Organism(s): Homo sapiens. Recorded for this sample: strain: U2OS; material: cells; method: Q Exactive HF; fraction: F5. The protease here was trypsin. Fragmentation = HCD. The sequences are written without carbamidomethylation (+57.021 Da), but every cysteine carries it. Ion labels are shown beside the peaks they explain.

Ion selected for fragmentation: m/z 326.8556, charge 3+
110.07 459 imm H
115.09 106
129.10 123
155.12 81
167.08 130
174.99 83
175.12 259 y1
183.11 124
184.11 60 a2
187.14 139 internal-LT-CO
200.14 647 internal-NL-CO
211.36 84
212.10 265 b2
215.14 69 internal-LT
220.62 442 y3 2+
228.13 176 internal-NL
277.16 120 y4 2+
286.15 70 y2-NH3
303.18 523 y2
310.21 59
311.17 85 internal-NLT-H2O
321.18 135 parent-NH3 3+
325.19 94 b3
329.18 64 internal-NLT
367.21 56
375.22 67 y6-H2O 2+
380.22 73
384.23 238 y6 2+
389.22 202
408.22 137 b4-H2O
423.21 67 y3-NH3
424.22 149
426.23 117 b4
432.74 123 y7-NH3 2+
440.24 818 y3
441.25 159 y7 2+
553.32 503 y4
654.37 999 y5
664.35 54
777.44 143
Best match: PNLTIHQR
ID confidence: 99%
Elemental formula: C42H71N15O12 | Theoretical neutral mass: 977.5407 Da | Mass error: +4.4 ppm | Explained intensity: 82% | Cleavages seen: 7 of 7 | Protein's organism: Homo sapiens | Stretches of unproven order: none